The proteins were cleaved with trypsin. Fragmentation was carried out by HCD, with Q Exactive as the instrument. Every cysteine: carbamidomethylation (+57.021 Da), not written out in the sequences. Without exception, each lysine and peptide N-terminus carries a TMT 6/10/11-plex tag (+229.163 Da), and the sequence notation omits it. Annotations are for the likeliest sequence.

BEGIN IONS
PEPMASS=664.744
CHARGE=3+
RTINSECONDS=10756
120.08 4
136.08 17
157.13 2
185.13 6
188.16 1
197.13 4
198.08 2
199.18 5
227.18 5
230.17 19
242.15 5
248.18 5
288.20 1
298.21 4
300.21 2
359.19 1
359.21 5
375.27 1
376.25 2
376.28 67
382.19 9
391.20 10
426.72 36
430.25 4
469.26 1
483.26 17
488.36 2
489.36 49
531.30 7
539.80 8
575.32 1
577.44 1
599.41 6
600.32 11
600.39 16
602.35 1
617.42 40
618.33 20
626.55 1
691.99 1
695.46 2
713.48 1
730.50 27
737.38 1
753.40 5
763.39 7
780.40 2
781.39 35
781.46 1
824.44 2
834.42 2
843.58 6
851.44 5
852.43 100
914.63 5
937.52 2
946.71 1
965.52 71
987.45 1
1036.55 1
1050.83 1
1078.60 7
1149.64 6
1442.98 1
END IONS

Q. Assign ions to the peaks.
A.
ion	m/z
y1	376.28
y2	489.36
y3	617.42
y4	730.50
y5	843.58
y6	914.63
b1	359.21
b2	430.25
b3	531.30
b4	618.33
b5	781.39
b6	852.43
b7	965.52
b8	1078.60
b9	1149.64
y3-H2O	599.41
y3-NH3	600.39
y4-NH3	713.48
b4-H2O	600.32
b5-H2O	763.39
b6-H2O	834.42
a5	753.40
a6	824.44
a7	937.52
AL-CO internal	157.13
AL internal	185.13
LL-CO internal	199.18
LL internal	227.18
LQ internal	242.15
ALL internal	298.21
Y immonium	136.08
cleaved tag	230.17

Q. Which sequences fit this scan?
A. EATSYALLALLQLK, probability 99%

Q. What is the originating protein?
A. Complement C3 (C3, P01024), residues 1231 to 1244.